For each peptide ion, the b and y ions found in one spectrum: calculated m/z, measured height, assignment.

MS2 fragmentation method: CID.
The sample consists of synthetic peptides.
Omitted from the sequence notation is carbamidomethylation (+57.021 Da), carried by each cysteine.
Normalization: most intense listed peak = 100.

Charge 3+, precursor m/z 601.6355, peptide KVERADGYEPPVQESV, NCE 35
179.110, 1 [b3++]
205.118, 7 [y2+]
228.171, 1 [b2+]
257.161, 1 [b4++]
334.161, 4 [y3+]
350.193, 1 [b6++]
357.213, 1 [b3+]
460.235, 2 [b8++]
462.219, 7 [y4+]
513.314, 1 [b4+]
524.757, 50 [b9++]
561.288, 1 [y5+]
573.283, 4 [b10++]
584.352, 3 [b5+]
621.809, 2 [b11++]
658.341, 1 [y6+]
671.344, 37 [b12++]
699.378, 1 [b6+]
735.373, 43 [b13++]
755.393, 25 [y7+]
756.400, 9 [b7+]
788.368, 1 [y14++]
799.894, 100 [b14++]
837.902, 1 [y15++]
843.410, 53 [b15++]
884.436, 1 [y8+]
919.463, 1 [b8+]
1047.499, 1 [y9+]
1048.506, 1 [b9+]
1104.521, 1 [y10+]
1145.559, 1 [b10+]
1242.611, 1 [b11+]
1341.680, 1 [b12+]

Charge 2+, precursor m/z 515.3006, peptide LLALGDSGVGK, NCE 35
147.113, 1 [y1+]
204.134, 4 [y2+]
227.175, 31 [b2+]
298.213, 27 [b3+]
303.203, 1 [y3+]
310.156, 1 [y7++]
360.224, 2 [y4+]
402.217, 6 [y9++]
411.297, 21 [b4+]
447.256, 4 [y5+]
458.759, 2 [y10++]
468.318, 4 [b5+]
562.283, 7 [y6+]
583.345, 3 [b6+]
619.305, 68 [y7+]
670.377, 1 [b7+]
727.398, 1 [b8+]
732.389, 30 [y8+]
803.426, 100 [y9+]
826.467, 9 [b9+]
883.488, 1 [b10+]
916.510, 3 [y10+]

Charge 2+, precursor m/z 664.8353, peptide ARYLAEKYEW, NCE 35
205.097, 3 [y1+]
228.146, 3 [b2+]
288.169, 1 [b5++]
334.140, 3 [y2+]
391.209, 4 [b3+]
413.193, 1 [y6++]
416.737, 4 [b7++]
497.203, 6 [y3+]
498.269, 20 [b8++]
504.293, 19 [b4+]
551.266, 1 [y8++]
562.790, 100 [b9++]
575.330, 26 [b5+]
625.298, 12 [y4+]
629.317, 1 [y9++]
704.373, 49 [b6+]
754.341, 5 [y5+]
825.378, 4 [y6+]
832.468, 60 [b7+]
938.462, 1 [y7+]
995.531, 37 [b8+]
1101.525, 3 [y8+]
1124.573, 8 [b9+]

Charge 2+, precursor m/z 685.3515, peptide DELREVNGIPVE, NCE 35
245.077, 7 [b2+]
247.129, 15 [y2+]
344.182, 5 [y3+]
358.161, 9 [b3+]
457.222, 5 [b8++]
457.266, 5 [y4+]
514.262, 12 [b4+]
514.287, 12 [y5+]
562.291, 21 [b10++]
563.317, 7 [y10++]
611.825, 100 [b11++]
628.330, 16 [y6+]
643.305, 6 [b5+]
727.398, 2 [y7+]
742.373, 3 [b6+]
856.416, 4 [b7+]
856.441, 4 [y8+]
913.437, 3 [b8+]
1012.542, 4 [y9+]
1026.521, 7 [b9+]
1123.574, 49 [b10+]
1125.626, 8 [y10+]
1222.643, 38 [b11+]
1254.669, 1 [y11+]

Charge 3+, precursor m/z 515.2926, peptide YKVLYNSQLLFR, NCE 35
175.119, 3 [y1+]
196.121, 1 [b3++]
218.139, 2 [y3++]
252.663, 1 [b4++]
274.681, 7 [y4++]
292.166, 11 [b2+]
322.187, 30 [y2+]
334.194, 1 [b5++]
338.711, 5 [y5++]
391.216, 11 [b6++]
391.234, 11 [b3+]
435.271, 84 [y3+]
439.248, 9 [y7++]
498.761, 21 [b8++]
504.318, 100 [b4+]
520.780, 5 [y8++]
548.355, 67 [y4+]
555.303, 25 [b9++]
577.322, 6 [y9++]
611.845, 6 [b10++]
626.856, 11 [y10++]
667.381, 14 [b5+]
676.414, 21 [y5+]
685.379, 5 [b11++]
690.904, 1 [y11++]
763.446, 12 [y6+]
781.424, 8 [b6+]
868.456, 6 [b7+]
877.489, 2 [y7+]
996.515, 5 [b8+]
1040.552, 1 [y8+]
1109.599, 1 [b9+]
1153.636, 1 [y9+]
1222.683, 1 [b10+]

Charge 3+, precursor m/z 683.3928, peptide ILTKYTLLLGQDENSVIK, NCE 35
223.652, 1 [y4++]
227.175, 9 [b2+]
260.197, 14 [y2+]
310.194, 1 [b5++]
328.223, 6 [b3+]
345.195, 1 [y6++]
359.265, 4 [y3+]
417.260, 2 [b7++]
446.297, 14 [y4+]
456.318, 7 [b4+]
466.738, 22 [y8++]
473.802, 20 [b8++]
495.249, 48 [y9++]
530.344, 38 [b9++]
551.791, 46 [y10++]
558.855, 24 [b10++]
560.340, 18 [y5+]
608.333, 12 [y11++]
619.381, 9 [b5+]
622.884, 18 [b11++]
689.383, 17 [y6+]
715.398, 2 [y13++]
720.429, 16 [b6+]
744.919, 10 [b13++]
796.930, 4 [y14++]
801.940, 10 [b14++]
804.410, 78 [y7+]
833.513, 33 [b7+]
845.457, 10 [b15++]
894.991, 42 [b16++]
911.501, 56 [y16++]
932.468, 36 [y8+]
946.597, 85 [b8+]
951.533, 66 [b17++]
968.044, 2 [y17++]
989.490, 100 [y9+]
1059.681, 47 [b9+]
1102.574, 13 [y10+]
1116.703, 13 [b10+]
1215.658, 1 [y11+]
1244.761, 1 [b11+]
1328.742, 1 [y12+]
1359.788, 1 [b12+]
1429.790, 1 [y13+]
1488.831, 1 [b13+]
1602.874, 1 [b14+]